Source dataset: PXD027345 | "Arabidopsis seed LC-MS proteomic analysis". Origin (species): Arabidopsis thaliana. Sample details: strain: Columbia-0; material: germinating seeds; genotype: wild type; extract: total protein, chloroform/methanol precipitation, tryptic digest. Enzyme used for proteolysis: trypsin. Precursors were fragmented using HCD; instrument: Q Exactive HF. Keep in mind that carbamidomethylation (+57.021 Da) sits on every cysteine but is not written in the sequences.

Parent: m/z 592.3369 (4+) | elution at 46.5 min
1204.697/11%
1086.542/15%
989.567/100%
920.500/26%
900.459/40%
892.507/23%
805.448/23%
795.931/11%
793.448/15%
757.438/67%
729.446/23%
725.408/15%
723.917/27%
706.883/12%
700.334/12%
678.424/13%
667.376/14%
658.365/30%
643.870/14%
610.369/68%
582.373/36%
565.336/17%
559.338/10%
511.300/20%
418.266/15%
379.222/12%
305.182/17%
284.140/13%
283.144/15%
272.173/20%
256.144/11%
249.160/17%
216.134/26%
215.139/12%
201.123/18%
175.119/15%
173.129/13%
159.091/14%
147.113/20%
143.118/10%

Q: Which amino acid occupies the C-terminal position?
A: Lysine, symbol K.

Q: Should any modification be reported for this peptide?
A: Yes, it is modified: deamidation on Q10.

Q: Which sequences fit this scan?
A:
- LRPGSVFYLQ[Deamidated]SKPVDIFLGTK, 0.98

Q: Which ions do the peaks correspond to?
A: 147.113 y1, 175.119 b3-H2O(2+), 201.123 y4-NH3(2+), 216.134 internal SK, 305.182 y3, 379.222 b7(2+), 418.266 y4, 511.300 b5, 559.338 y10(2+), 565.336 y5, 582.373 a6, 610.369 b6, 658.365 y12-H2O(2+), 667.376 y12(2+), 678.424 y6, 723.917 y13(2+), 729.446 a7, 757.438 b7, 793.448 y7, 805.448 y14(2+), 892.507 a8, 920.500 b8, 989.567 y9, 1204.697 y11

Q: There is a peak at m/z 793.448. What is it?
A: The peak at m/z 793.448 is the ion y7, which here means the last 7 residues (DIFLGTK), charge 1+.

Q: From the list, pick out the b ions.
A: b5, b6, b7 and b8.